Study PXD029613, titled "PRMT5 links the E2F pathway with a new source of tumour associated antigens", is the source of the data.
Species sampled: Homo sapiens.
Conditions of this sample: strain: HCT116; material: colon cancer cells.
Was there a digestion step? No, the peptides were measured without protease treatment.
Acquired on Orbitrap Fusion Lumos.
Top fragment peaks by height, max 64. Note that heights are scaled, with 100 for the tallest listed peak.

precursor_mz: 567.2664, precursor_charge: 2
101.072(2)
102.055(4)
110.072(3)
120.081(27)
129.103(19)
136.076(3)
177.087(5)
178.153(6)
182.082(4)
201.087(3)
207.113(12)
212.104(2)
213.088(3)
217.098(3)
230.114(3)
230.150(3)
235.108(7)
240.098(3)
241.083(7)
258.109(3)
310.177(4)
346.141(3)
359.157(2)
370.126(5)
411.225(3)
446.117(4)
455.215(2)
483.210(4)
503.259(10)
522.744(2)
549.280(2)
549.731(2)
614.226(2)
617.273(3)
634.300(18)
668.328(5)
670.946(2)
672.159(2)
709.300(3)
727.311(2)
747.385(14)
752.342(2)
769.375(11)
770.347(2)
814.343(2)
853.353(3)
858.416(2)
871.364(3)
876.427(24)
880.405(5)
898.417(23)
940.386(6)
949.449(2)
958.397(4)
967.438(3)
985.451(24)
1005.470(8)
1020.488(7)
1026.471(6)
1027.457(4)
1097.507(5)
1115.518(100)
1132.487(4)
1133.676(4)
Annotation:
503.259: y4
634.300: y5
747.385: y6
876.427: y7
1005.470: y8
258.109: b2
522.744: b8++
201.087: y2-H2O
617.273: y5-NH3
858.416: y7-H2O
240.098: b2-H2O
241.083: b2-NH3
370.126: b3-NH3
483.210: b4-NH3
769.375: b6-H2O
770.347: b6-NH3
898.417: b7-NH3
1026.471: b8-H2O
1027.457: b8-NH3
101.072: a1
230.114: a2
359.157: a3
102.055: immonium E
Putative IDs:
1. QEELMRQEA	99%
PTMs: none | Theoretical neutral mass: 1132.5183 Da | Matched intensity: 35% | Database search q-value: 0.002 | Protein: WW domain-containing transcription regulator protein 1 (WWTR1, Q9GZV5) | Residues: 251-259